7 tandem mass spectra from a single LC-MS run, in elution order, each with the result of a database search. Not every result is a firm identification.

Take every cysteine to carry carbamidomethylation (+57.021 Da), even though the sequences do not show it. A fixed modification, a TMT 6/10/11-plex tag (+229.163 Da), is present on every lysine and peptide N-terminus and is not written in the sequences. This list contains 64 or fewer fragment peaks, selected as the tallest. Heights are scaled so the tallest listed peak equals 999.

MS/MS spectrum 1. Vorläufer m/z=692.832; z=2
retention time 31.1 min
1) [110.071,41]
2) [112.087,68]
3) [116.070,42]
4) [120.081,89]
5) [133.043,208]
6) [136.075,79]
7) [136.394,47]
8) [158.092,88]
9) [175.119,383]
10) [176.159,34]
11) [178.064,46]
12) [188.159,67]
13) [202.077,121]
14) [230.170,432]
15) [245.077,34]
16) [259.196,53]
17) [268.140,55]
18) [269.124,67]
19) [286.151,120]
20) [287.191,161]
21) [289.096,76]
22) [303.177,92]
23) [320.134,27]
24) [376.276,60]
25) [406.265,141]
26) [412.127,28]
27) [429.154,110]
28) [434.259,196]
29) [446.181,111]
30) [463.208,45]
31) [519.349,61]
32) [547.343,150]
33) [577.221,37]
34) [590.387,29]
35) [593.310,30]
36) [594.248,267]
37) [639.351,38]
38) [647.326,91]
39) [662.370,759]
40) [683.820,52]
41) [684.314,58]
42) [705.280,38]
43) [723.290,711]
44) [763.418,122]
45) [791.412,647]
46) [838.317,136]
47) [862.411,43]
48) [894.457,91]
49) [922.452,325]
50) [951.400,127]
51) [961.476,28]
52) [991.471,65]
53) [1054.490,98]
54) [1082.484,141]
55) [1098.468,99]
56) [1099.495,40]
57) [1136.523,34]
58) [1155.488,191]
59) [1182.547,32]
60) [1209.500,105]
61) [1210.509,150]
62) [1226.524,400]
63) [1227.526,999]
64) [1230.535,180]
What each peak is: y(1) at 175.12 | y(2) at 303.18 | y(3) at 463.21 | y(4) at 594.25 | y(5) at 723.29 | y(6) at 838.32 | y(7) at 951.40 | y(8) at 1098.47 | b(1) at 287.19 | b(2) at 434.26 | b(3) at 547.34 | b(4) at 662.37 | b(5) at 791.41 | b(6) at 922.45 | b(7) at 1082.48 | y(1)-NH3 at 158.09 | y(2)-NH3 at 286.15 | y(3)-NH3 at 446.18 | y(4)-NH3 at 577.22 | y(5)-H2O at 705.28 | a(1) at 259.20 | a(2) at 406.27 | a(3) at 519.35 | a(5) at 763.42 | a(6) at 894.46 | a(7) at 1054.49 | prec-H2O^2 at 683.82 | prec-NH3^2 at 684.31 | int(DE) at 245.08 | int(CQ) at 289.10 | immonium R-NH3 at 112.09 | immonium F at 120.08 | immonium C(cam) at 133.04 | intact tag at 230.17
Proposed peptides:
#1 GFLDEMCQR, probability 99%
Chemical formula: C55[13C]4H94N15[15N]O18S2

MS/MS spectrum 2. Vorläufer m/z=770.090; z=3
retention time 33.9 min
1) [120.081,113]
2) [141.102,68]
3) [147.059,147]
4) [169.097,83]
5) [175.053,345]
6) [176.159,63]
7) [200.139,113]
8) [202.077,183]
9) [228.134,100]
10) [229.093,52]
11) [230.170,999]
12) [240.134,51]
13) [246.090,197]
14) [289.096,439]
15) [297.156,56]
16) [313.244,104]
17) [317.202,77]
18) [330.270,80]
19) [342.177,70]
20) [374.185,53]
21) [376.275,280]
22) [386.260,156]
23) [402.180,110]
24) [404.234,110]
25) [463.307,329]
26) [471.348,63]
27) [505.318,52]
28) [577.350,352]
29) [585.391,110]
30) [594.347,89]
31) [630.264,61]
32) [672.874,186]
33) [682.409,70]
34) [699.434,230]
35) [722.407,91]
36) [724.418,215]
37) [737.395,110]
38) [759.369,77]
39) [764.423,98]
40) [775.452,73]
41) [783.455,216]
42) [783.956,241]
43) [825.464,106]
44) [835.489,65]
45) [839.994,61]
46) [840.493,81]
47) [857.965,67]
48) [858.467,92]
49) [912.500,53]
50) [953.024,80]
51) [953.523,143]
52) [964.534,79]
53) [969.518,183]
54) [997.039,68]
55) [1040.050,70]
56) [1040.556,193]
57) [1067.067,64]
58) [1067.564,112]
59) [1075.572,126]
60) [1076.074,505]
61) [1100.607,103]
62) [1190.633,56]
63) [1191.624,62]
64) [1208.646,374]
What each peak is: y(1) at 376.28 | y(2) at 463.31 | y(3) at 594.35 | y(4) at 722.41 | y(5) at 835.49 | y(6) at 964.53 | y(9)^2 at 775.45 | y(12)^2 at 953.02 | b(1) at 317.20 | b(2) at 404.23 | b(5) at 759.37 | b(8)^2 at 672.87 | b(9)^2 at 737.40 | b(11)^2 at 857.97 | prec-NH3^3 at 764.42 | intact tag at 230.17 | b(11)^2+i at 858.47 | y(12)^2+i at 953.52
Proposed peptides:
#1 SSPEEIKDELQMSK, probability 90%
Chemical formula: C91[13C]12H173N20[15N]3O33S

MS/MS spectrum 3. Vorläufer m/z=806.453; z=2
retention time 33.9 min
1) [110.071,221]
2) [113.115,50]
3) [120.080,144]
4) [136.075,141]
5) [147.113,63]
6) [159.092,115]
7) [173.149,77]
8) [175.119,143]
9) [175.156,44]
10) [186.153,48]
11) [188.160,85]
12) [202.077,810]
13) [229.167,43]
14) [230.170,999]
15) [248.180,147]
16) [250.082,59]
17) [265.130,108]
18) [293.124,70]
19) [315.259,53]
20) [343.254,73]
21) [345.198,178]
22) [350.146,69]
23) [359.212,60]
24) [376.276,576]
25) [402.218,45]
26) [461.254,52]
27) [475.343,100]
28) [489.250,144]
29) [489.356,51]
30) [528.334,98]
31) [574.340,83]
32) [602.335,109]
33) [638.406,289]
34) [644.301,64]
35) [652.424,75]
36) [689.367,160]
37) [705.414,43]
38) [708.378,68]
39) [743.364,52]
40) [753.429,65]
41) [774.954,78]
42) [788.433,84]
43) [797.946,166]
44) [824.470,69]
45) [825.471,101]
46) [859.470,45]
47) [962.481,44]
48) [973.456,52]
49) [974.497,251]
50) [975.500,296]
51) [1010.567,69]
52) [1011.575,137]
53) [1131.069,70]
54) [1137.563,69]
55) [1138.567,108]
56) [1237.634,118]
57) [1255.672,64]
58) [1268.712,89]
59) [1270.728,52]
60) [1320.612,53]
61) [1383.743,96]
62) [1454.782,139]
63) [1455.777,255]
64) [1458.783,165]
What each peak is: y(1) at 376.28 | y(2) at 475.34 | y(3) at 638.41 | y(4) at 753.43 | y(5) at 824.47 | y(7) at 1010.57 | b(1) at 345.20 | b(2) at 402.22 | b(3) at 489.25 | b(4) at 602.34 | b(5) at 689.37 | b(6) at 788.43 | b(7) at 859.47 | b(8) at 974.50 | b(9) at 1137.56 | a(3) at 461.25 | a(4) at 574.34 | prec-NH3^2 at 797.95 | immonium Y at 136.08 | intact tag at 230.17 | b(8)+i at 975.50
Proposed peptides:
#1 DGSISVADYVK, probability 99%
Chemical formula: C66[13C]8H120N14[15N]2O23

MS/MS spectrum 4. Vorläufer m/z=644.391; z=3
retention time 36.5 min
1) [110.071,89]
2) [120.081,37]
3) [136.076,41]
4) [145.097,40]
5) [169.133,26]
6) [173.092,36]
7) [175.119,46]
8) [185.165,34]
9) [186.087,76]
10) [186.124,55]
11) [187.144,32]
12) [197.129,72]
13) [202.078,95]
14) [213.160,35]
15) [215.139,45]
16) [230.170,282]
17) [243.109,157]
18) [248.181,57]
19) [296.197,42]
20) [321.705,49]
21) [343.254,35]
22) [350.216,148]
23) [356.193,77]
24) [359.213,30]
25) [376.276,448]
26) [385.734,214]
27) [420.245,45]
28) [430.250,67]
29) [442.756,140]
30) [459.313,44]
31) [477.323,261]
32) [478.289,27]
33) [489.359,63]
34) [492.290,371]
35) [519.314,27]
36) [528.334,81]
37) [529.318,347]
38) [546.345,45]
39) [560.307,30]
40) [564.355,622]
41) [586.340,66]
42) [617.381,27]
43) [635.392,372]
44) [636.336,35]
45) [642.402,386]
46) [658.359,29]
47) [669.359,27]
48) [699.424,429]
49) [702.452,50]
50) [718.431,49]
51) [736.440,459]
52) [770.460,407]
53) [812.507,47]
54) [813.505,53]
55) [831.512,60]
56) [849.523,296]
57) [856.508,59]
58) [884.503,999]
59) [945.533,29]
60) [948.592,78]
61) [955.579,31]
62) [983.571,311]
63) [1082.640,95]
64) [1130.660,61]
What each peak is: y(1) at 376.28 | y(2) at 477.32 | y(3) at 564.36 | y(4) at 635.39 | y(5) at 736.44 | y(6) at 849.52 | y(7) at 948.59 | b(1) at 359.21 | b(2) at 430.25 | b(3) at 529.32 | b(4) at 642.40 | b(5) at 699.42 | b(6) at 770.46 | b(7) at 884.50 | b(8) at 983.57 | b(9) at 1082.64 | y(2)-H2O at 459.31 | y(3)-H2O at 546.35 | y(4)-H2O at 617.38 | y(5)-H2O at 718.43 | y(6)-H2O at 831.51 | a(7) at 856.51 | a(8) at 955.58 | int(TA-CO) at 145.10 | int(TA) at 173.09 | int(VL-CO) at 185.17 | int(AN) at 186.09 | int(LT-CO) at 187.14 | int(LT-H2O) at 197.13 | int(VL) at 213.16 | int(LT) at 215.14 | int(GAN) at 243.11 | int(LGAN) at 356.19 | intact tag at 230.17
Proposed peptides:
#1 EAVLGANVVLTASTK, probability 99%
Chemical formula: C80[13C]8H153N19[15N]2O26

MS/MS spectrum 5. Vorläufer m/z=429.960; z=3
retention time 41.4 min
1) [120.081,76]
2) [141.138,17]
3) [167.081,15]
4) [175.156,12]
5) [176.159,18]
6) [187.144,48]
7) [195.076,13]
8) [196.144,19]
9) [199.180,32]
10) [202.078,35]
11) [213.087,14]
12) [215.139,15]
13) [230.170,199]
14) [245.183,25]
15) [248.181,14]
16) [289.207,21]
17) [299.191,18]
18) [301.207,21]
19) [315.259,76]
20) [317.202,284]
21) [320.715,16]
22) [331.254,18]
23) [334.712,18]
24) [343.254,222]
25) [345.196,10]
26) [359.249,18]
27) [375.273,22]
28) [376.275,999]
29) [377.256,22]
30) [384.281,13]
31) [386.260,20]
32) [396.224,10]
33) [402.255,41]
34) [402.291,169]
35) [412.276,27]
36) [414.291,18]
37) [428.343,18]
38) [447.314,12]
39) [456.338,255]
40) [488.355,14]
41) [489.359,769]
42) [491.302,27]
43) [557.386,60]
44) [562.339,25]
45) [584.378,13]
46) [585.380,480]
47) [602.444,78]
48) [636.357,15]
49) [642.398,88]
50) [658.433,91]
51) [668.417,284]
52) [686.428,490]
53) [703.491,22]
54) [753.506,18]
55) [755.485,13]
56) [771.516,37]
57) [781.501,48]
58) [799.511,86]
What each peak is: y(1) at 376.28 | y(2) at 489.36 | y(2)^2 at 245.18 | y(3) at 602.44 | y(4) at 703.49 | b(1) at 343.25 | b(2) at 456.34 | b(3) at 585.38 | b(4) at 686.43 | b(5) at 799.51 | y(1)-NH3 at 359.25 | b(4)-H2O at 668.42 | b(5)-H2O at 781.50 | a(1) at 315.26 | a(2) at 428.34 | a(3) at 557.39 | a(4) at 658.43 | a(5) at 771.52 | int(TL-CO) at 187.14 | int(TL) at 215.14 | intact tag at 230.17
Proposed peptides:
#1 LLETLIK, probability 35%
#2 ILETLIK, probability 35%
#3 IIETLIK, probability 20%
Mass alone cannot separate the I and L versions.

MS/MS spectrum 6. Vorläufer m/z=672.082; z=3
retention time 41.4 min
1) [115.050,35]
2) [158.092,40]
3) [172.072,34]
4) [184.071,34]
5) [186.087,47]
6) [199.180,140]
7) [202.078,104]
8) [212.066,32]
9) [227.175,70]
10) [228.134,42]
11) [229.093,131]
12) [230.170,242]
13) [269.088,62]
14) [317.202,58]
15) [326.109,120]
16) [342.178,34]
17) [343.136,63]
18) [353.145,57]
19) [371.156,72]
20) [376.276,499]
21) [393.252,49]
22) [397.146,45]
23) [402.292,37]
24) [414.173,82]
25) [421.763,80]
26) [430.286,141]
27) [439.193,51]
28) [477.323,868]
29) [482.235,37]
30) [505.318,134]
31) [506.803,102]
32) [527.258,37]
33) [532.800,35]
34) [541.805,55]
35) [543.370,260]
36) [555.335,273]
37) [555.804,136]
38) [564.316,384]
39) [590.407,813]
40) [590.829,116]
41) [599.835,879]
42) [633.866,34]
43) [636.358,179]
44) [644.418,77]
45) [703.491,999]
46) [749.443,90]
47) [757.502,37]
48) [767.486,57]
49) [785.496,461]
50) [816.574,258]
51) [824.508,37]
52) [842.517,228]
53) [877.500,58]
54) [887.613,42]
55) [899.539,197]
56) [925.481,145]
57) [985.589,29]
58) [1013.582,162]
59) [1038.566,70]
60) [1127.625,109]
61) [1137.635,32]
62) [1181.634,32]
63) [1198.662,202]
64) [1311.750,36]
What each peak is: y(1) at 376.28 | y(2) at 477.32 | y(3) at 590.41 | y(4) at 703.49 | y(5) at 816.57 | y(6) at 887.61 | b(1) at 317.20 | b(2) at 430.29 | b(3) at 543.37 | b(5) at 785.50 | b(6) at 842.52 | b(7) at 899.54 | b(8) at 1013.58 | b(9) at 1127.63 | b(10) at 1198.66 | b(11) at 1311.75 | b(5)-H2O at 767.49 | b(6)-H2O at 824.51 | b(10)-NH3 at 1181.63 | a(2) at 402.29 | a(5) at 757.50 | a(8) at 985.59 | int(GG) at 115.05 | int(NA-CO) at 158.09 | int(GN) at 172.07 | int(NA) at 186.09 | int(IL-CO) at 199.18 | int(IL) at 227.18 | int(LGG) at 228.13 | int(NN) at 229.09 | int(LGGN) at 342.18 | int(GGNN) at 343.14 | intact tag at 230.17
Proposed peptides:
#1 SILELGGNNAIIITK, probability 99%
Chemical formula: C85[13C]8H162N20[15N]2O26

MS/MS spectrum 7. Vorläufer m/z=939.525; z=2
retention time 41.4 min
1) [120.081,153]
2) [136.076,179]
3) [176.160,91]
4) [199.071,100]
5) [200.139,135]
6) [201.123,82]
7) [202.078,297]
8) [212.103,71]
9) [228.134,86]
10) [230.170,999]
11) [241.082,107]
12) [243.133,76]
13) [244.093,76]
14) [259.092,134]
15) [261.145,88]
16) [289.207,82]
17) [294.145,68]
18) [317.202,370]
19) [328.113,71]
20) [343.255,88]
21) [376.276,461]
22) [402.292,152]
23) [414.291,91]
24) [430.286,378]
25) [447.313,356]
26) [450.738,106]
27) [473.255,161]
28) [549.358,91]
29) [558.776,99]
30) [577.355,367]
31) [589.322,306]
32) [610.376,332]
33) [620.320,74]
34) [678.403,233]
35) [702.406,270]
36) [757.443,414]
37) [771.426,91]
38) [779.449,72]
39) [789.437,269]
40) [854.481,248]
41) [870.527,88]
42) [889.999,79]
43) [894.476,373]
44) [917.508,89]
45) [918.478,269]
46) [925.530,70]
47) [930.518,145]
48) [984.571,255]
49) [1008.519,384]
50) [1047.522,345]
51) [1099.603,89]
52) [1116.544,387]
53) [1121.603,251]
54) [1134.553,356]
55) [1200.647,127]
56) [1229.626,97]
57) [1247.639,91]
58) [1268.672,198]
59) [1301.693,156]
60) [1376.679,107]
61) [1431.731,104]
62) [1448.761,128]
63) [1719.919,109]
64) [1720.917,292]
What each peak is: y(1) at 376.28 | y(2) at 447.31 | y(3) at 610.38 | y(4) at 757.44 | y(5) at 870.53 | y(6) at 984.57 | y(7) at 1099.60 | y(8) at 1200.65 | y(9) at 1301.69 | y(10) at 1448.76 | b(1) at 317.20 | b(2) at 430.29 | b(3) at 577.36 | b(4) at 678.40 | b(5) at 779.45 | b(6) at 894.48 | b(7) at 1008.52 | b(8) at 1121.60 | b(9) at 1268.67 | b(10) at 1431.73 | a(1) at 289.21 | a(2) at 402.29 | a(3) at 549.36 | prec-H2O^2 at 930.52 | int(NI-CO) at 200.14 | int(NI) at 228.13 | immonium F at 120.08 | immonium Y at 136.08 | intact tag at 230.17
Proposed peptides:
#1 SLFTTDNIFYAK, probability 99%
Chemical formula: C83[13C]8H138N16[15N]2O24

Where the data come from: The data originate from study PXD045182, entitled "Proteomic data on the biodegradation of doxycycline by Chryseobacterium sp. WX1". Species: Chryseobacterium sp. P567. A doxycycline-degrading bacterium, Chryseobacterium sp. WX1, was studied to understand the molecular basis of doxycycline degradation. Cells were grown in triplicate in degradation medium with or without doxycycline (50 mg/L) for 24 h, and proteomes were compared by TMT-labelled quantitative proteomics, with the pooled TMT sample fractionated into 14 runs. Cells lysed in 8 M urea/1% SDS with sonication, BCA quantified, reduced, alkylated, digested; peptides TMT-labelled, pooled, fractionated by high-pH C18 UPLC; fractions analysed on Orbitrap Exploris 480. Recorded for this sample: strain: WX1; material: cells; time: 24 h; medium: doxycycline degradation medium. Digestion protease: trypsin. MS/MS on Orbitrap Exploris 480, fragmentation by HCD.